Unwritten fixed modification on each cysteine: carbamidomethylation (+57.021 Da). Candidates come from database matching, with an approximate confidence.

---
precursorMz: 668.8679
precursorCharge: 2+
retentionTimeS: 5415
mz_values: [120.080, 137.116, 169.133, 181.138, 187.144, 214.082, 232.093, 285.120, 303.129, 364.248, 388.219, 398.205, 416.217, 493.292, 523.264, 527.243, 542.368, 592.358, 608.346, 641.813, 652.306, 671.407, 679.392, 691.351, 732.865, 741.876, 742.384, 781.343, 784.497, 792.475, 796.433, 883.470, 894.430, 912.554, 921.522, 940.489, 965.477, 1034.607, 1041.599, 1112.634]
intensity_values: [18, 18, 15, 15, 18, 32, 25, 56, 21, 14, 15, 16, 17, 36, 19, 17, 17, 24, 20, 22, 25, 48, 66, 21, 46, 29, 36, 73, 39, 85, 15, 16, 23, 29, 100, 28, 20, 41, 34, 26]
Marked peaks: 364.248 is y3 +NVK(+4) | 493.292 is y4 +E | 592.358 is y5 +V | 679.392 is y6 +S | 792.475 is y7 +L | 921.522 is y8 +E | 1034.607 is y9 +L | 232.093 is b3 +SGS | 303.129 is b4 +A | 416.217 is b5 +L | 214.082 is b3-H2O | 285.120 is b4-H2O | 398.205 is b5-H2O | 527.243 is b6-H2O | 388.219 is a5
Top candidate: SGSALELSVENVK(+4)
Confidence: 0.99
Theoretical neutral mass: 1335.7184 Da
Matched intensity: 46%
Bond coverage: 8 of 12
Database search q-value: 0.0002
Measured neutral mass: 1335.721 Da

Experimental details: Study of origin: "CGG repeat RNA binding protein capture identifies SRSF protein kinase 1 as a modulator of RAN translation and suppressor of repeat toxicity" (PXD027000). The origin of the sample is Homo sapiens. Triplex SILAC HEK293T, PP7-tagged RNA baits captured with PCP-3xFLAG on M2 FLAG beads; on-bead DTT reduction and trypsin digestion; 50 cm PepMap C18 nano-LC, 180 min gradient; Orbitrap Fusion. The peptides come from proteins digested with trypsin. Acquisition: HCD on Orbitrap Fusion.